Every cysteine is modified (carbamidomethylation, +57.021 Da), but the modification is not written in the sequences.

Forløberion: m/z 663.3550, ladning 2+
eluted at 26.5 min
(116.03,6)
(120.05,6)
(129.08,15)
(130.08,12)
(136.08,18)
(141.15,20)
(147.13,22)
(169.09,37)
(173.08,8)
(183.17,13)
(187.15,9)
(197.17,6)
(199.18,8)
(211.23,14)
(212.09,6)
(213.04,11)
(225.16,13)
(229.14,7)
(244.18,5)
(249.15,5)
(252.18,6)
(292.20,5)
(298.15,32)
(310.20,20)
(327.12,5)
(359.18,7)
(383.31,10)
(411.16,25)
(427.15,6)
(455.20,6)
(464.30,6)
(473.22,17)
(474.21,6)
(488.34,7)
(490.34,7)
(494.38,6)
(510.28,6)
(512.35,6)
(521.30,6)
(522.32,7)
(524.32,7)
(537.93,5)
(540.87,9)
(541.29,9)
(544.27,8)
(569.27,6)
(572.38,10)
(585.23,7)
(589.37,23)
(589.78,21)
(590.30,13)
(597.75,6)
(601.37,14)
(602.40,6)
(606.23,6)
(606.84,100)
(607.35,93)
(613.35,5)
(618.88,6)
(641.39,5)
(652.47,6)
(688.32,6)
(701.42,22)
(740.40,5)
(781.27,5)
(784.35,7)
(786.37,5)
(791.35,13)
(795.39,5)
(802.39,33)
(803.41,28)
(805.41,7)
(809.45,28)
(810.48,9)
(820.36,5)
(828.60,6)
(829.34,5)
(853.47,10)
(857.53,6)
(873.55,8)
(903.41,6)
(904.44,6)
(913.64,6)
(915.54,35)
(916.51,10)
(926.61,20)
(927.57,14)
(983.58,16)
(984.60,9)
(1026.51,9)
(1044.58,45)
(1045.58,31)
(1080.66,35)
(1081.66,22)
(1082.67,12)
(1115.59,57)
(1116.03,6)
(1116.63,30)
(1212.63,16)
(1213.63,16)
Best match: IPAEITEVYYK - firm
Theoretical neutral mass: 1324.6915 Da; Error: +3.0 ppm; Explained intensity: 40%; Bond coverage: 10 of 10; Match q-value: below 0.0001; Protein: Uncharacterized protein (Nmar_0416, A9A5B3); Protein positions: 136-146; Species: Nitrosopumilus maritimus; Observed mass: 1324.695 Da; Order taken from the database: none
Explained peaks:
y1-18	129.08
imm. Y	136.08
y1	147.13
a2	183.17
b2	211.23
y2-18	292.20
y2	310.20
a4	383.31
b4	411.16
y3-18	455.20
y3	473.22
y3 iso1	474.21
b5	524.32
y4	572.38
y10^2	606.84
y5	701.42
y6-18	784.35
y6	802.39
b8	853.47
y7	915.54
y7 iso1	916.51
y8-18	1026.51
y8	1044.58
y8 iso1	1045.58
y9	1115.59
y10	1212.63

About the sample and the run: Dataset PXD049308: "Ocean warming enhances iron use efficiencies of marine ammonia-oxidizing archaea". The material is from Nitrosopumilus maritimus SCM1. Experimental condition: strain: SCM1; material: whole cells; medium: trace metal clean medium with 1 mM ammonia. The peptides result from digestion with trypsin. Instrument used: Orbitrap Fusion. Fragment masses are of low resolution, good to about 0.5 m/z.